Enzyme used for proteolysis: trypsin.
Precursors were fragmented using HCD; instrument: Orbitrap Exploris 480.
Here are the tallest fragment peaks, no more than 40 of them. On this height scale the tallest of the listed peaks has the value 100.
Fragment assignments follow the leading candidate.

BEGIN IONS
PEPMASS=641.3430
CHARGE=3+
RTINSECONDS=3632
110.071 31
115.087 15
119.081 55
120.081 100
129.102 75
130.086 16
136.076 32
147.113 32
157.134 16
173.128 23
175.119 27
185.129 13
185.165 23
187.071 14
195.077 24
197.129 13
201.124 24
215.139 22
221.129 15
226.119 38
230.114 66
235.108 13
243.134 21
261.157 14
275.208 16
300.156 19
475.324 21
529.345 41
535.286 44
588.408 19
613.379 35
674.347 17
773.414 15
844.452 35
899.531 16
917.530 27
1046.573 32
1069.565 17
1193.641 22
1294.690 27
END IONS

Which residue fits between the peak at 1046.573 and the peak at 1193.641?
For a gap of 147.068, the match is phenylalanine (F), with residue mass 147.068.

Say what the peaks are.
147.113 is y1, 275.208 is y2, 475.324 is y4, 588.408 is y5, 917.530 is y8, 1046.573 is y9, 1193.641 is y10, 1294.690 is y11, 230.114 is b2, 129.102 is y1-H2O, 130.086 is y1-NH3, 300.156 is internal LEG, 120.081 is imm. F

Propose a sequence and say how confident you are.
TQLEGVTFEDDVLTVKK
Match probability: 0.99

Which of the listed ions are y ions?
y1, y2, y4, y5, y8, y9, y10 and y11.